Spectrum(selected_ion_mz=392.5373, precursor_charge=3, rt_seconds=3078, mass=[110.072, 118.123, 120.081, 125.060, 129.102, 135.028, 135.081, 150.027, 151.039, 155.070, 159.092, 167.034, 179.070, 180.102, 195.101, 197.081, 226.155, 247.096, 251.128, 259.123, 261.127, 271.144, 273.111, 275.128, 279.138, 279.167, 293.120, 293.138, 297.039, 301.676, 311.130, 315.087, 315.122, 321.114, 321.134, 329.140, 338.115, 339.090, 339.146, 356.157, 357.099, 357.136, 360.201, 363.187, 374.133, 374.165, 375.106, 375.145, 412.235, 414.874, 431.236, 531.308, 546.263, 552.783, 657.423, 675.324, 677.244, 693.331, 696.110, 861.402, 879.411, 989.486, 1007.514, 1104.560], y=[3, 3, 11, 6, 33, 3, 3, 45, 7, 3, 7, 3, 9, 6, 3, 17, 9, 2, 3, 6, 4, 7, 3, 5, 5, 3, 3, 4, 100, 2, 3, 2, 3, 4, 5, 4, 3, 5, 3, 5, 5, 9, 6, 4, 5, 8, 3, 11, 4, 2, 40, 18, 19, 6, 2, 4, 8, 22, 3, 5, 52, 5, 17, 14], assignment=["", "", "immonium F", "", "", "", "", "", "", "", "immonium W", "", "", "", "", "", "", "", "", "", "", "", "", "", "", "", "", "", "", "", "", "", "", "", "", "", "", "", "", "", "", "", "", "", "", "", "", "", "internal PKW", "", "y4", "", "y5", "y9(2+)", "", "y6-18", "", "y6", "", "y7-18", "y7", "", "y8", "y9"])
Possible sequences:
1. APKWFDGQRA	confident
Theoretical neutral mass: 1174.5883 Da; Precursor mass error: +1.5 ppm; Intensity explained: 32%; Bond coverage: 6 of 9; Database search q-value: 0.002

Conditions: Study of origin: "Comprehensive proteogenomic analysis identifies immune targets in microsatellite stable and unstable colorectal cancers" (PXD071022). Sampled organism(s): Homo sapiens. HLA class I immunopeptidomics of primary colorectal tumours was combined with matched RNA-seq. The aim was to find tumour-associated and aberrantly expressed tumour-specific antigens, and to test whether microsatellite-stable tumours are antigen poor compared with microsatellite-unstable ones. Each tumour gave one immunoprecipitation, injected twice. Sample conditions: material: primary tumor tissue (large intestine); clinical group: mucinous adenocarcinoma; extract: HLA class I peptides (W6/32 immunoprecipitation). No enzymatic digestion preceded the measurement of these peptides. Instrument of acquisition: Orbitrap Ascend.